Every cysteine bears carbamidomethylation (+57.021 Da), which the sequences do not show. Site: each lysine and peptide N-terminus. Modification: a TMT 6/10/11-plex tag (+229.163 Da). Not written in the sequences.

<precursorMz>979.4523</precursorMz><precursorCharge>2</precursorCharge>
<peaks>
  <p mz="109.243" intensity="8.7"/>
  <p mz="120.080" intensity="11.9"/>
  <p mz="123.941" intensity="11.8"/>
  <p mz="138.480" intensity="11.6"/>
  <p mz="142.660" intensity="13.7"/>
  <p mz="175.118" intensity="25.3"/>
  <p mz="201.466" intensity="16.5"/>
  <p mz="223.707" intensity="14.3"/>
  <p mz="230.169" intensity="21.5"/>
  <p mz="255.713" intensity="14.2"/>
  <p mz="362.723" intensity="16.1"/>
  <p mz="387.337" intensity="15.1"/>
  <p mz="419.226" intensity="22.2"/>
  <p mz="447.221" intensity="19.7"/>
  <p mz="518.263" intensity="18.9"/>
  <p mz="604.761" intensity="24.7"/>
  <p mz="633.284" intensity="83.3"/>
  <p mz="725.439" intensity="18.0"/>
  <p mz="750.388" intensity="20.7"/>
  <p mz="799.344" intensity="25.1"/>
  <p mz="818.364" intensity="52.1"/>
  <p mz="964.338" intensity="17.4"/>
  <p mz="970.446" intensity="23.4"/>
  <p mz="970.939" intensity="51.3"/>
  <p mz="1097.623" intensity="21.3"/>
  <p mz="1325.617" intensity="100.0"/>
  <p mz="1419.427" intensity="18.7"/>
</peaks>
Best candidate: GCADGQFNEQNFVSR [probable]
PTMs: only the fixed ones; Calculated mass: 1956.8951 Da; Bond coverage: 6 of 14; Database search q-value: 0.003; Neutral mass: 1956.890 Da; Residues whose order the peaks leave open: G1-C2, G5-Q6, F7-E9, Q10-S14
Labelled peaks: 1325.617 is y_11, 633.284 is b_4, 818.364 is b_6, 970.939 is p-NH3++, 175.118 is y_1, 970.446 is p-H2O++, 419.226 is a_2, 230.169 is tag ion, 750.388 is y_6, 447.221 is b_2, 518.263 is b_3, 120.080 is imm(F)

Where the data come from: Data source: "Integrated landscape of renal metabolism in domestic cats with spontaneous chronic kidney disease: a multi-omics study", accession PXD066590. Material from Felis catus was analysed. The digesting enzyme was trypsin. MS instrument: Orbitrap Fusion Lumos.